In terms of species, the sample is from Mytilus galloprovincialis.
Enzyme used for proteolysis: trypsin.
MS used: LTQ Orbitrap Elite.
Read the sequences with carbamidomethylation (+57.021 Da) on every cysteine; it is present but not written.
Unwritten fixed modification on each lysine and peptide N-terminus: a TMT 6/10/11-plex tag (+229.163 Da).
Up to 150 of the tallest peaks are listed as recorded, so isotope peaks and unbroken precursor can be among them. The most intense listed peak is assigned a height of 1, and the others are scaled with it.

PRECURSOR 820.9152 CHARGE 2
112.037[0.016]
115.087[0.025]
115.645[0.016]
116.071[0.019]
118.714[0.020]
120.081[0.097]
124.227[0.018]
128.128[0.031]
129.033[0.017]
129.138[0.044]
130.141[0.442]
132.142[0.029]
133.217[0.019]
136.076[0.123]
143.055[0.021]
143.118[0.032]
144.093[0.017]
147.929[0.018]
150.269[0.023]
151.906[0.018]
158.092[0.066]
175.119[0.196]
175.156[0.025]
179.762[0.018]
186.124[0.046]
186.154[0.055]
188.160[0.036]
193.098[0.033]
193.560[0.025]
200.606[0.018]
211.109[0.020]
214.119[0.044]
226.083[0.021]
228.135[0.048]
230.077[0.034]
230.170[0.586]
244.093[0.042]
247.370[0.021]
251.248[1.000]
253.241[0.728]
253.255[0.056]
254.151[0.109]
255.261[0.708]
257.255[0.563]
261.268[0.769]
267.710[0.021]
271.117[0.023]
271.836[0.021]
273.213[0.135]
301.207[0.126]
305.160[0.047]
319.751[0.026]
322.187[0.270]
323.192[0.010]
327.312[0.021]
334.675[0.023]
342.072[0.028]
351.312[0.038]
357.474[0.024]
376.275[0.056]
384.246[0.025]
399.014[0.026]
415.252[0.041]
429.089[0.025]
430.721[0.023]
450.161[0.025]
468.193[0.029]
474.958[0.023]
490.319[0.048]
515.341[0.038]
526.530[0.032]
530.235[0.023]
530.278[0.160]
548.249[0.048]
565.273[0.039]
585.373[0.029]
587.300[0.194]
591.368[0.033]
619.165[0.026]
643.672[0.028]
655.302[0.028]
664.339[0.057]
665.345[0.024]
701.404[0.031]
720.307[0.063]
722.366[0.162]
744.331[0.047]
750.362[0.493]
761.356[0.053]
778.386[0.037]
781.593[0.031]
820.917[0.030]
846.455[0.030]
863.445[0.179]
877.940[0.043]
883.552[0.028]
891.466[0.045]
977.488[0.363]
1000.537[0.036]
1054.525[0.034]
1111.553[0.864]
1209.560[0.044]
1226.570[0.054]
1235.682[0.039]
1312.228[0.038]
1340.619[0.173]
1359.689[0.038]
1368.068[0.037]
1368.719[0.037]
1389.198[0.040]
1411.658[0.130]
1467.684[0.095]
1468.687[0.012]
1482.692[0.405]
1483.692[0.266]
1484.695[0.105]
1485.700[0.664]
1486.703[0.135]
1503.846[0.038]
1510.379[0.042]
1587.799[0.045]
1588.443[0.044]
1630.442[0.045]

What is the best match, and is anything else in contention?
ANDGYLNVNEFR (confidence 99%)

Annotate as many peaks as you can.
{"175.12": "y1", "322.19": "y2", "565.27": "y4", "664.34": "y5", "778.39": "y6", "891.47": "y7", "1054.53": "y8", "1111.55": "y9", "1226.57": "y10", "1340.62": "y11", "301.21": "b1", "415.25": "b2", "530.28": "b3", "587.30": "b4", "750.36": "b5", "863.45": "b6", "977.49": "b7", "158.09": "y1-NH3", "305.16": "y2-NH3", "548.25": "y4-NH3", "761.36": "y6-NH3", "1209.56": "y10-NH3", "273.21": "a1", "722.37": "a5", "820.92": "p 2+", "450.16": "NDGY internal", "120.08": "immonium F", "136.08": "immonium Y", "230.17": "tag ion", "128.13": "reporter", "129.14": "reporter", "130.14": "reporter", "323.19": "y2 isotope", "665.35": "y5 isotope"}

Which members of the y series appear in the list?
y1, y2, y4, y5, y6, y7, y8, y9, y10 and y11.

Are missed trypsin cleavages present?
Zero missed sites.